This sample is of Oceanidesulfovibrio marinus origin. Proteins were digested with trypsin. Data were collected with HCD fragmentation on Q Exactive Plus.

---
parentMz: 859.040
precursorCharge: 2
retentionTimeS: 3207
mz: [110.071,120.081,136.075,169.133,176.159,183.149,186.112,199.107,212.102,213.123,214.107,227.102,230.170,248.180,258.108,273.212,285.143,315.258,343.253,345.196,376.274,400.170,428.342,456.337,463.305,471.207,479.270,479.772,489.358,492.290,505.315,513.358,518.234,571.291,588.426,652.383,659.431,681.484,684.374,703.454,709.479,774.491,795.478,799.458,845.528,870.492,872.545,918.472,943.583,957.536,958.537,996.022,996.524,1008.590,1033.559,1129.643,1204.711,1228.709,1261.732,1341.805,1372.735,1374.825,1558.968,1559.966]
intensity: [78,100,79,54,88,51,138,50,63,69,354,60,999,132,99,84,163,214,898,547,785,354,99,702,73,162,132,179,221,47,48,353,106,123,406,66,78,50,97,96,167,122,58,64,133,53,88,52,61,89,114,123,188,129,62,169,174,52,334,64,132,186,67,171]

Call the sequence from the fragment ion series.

The neutral mass of the precursor (m/z 859.040, 2+) is 1716.065 Da.

The y series is read from the C-terminus and starts from water plus a proton (19.018):
y1 376.274: +357.256 = K(+229.16)
y2 489.358: +113.084 = L/I
y3 588.426: +99.068 = V
y4 703.454: +115.028 = D
y5 774.491: +71.037 = A
y6 845.528: +71.037 = A
y7 1008.590: +163.062 = Y
y9 1204.711: +196.121 = perhaps P + V (order unknown)
y10 1261.732: +57.021 = G
y11 1374.825: +113.093 = L/I
Spacing between the final y ion and MH+: 342.25 = L/I with the terminal +229.16

b-ion ladder, read starting at the N-terminus, from a single proton (1.007):
b1 343.253: +342.246 = L/I with the terminal +229.16
b2 456.337: +113.084 = L/I
b3 513.358: +57.021 = G
b5 709.479: +196.121 = perhaps P + V (order unknown)
b6 872.545: +163.066 = Y
b7 943.583: +71.038 = A
b(n) 1129.643: +186.060 = perhaps W, or A + D, or E + G (order unknown)
b(n) 1228.709: +99.066 = V
b(n) 1341.805: +113.096 = L/I
Spacing between the final b ion and MH+ minus water: 357.26 = K(+229.16)

Partial sequence: (+229.16)-LLG(196.121 Da)YAADVLK(+229.16). Mass does not tell L from I, so L stands for either.

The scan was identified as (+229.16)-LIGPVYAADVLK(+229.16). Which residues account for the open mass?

196.121: PV, 196.121 by calculation
Peptide mass: 1716.059 Da (calculated).

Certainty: 99%
Interpreted peaks:
136.075 Y immonium
230.170 tag ion
258.108 int AAD
315.258 a1
343.253 b1
376.274 y1
428.342 a2
456.337 b2
489.358 y2
513.358 b3
588.426 y3
681.484 a5
703.454 y4
709.479 b5
774.491 y5
845.528 y6
872.545 b6
943.583 b7
1008.590 y7
1129.643 b9
1204.711 y9
1228.709 b10
1261.732 y10
1341.805 b11
1374.825 y11
Probable co-eluting peptide: (+229.16)-DPEIYAFFEK(+229.16) (2+), giving y2 505.315, b3 571.291, y3 652.383, b4 684.374, y4 799.458, y5 870.492, b6 918.472, y6 1033.559, y9 1372.735